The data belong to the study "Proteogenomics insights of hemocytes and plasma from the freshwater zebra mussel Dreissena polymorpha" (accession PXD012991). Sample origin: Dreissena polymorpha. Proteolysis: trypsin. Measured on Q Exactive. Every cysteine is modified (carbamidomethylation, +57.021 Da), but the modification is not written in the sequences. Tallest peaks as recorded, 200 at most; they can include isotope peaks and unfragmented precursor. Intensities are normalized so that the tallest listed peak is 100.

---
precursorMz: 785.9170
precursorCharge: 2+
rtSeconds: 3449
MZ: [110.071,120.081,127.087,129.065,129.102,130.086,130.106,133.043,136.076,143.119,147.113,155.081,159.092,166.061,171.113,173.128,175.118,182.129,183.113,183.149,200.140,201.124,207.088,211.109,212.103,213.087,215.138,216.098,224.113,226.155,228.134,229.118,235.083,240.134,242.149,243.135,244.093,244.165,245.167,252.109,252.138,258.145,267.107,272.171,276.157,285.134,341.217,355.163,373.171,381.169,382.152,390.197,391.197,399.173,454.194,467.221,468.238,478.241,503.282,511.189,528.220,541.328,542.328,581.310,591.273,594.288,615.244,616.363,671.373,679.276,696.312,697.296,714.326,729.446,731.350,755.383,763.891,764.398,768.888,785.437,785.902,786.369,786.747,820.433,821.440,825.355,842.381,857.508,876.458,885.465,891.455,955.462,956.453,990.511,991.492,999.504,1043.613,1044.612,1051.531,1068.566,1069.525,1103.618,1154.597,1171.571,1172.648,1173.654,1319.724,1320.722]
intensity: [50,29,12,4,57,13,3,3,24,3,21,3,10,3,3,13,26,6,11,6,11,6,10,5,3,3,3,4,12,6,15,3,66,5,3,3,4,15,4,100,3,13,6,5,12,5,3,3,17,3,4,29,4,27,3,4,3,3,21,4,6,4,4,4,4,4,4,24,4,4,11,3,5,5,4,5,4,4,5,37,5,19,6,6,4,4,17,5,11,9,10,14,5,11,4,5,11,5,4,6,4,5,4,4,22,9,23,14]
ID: NHFESVQILLNEK (very strong, 99%)
Mods: none | Elemental formula: C70H111N19O22 | Calculated monoisotopic mass: 1569.8151 Da | Precursor mass error: +2.8 ppm | Bonds covered: 11 of 12 | Neutral mass: 1569.819 Da | Order taken from the database: N1-H2
Marked peaks:
110.071	imm H
120.081	imm F
129.102	y1-H2O
130.086	y1-NH3
130.106	y1-H2O+i
147.113	y1
200.140	VQ-CO internal
216.098	NE-CO internal
224.113	a2
228.134	VQ internal
235.083	b2-NH3
242.149	QI internal
244.093	NE internal
252.109	b2
258.145	y2-H2O
276.157	y2
285.134	HF internal
341.217	VQI internal
373.171	y3-NH3
381.169	b3-H2O
382.152	b3-NH3
390.197	y3
391.197	y3+i
399.173	b3
478.241	b8^2
503.282	y4
511.189	b4-NH3
528.220	b4
615.244	b5
616.363	y5
696.312	b6-H2O
697.296	b6-NH3
714.326	b6
729.446	y6
825.355	b7-NH3
842.381	b7
857.508	y7
955.462	b8
1043.613	y9
1044.612	y9+i
1051.531	b9-NH3
1068.566	b9
1172.648	y10
1173.654	y10+i
1319.724	y11
1320.722	y11+i